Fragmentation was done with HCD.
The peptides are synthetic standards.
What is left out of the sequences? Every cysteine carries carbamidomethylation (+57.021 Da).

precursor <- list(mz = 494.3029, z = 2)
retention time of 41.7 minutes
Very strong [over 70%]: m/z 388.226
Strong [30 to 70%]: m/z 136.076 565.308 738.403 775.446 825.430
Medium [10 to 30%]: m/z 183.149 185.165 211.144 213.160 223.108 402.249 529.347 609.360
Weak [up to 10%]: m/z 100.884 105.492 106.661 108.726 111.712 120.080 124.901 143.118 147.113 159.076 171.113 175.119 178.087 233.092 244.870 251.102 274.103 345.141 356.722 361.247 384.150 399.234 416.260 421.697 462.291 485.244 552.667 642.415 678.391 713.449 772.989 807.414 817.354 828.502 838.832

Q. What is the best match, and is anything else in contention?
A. IVPLYGAVR - very strong, 99%

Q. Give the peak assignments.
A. y(7)²⁺ = 388.226, immonium Y = 136.076, y(7) = 775.446, y(5) = 565.308, a(2) = 185.165, int PL-CO = 183.149, int PL = 211.144, b(2) = 213.160, y(4) = 402.249, y(6) = 678.391, int AV-CO = 143.118, y(1) = 175.119, int AV = 171.113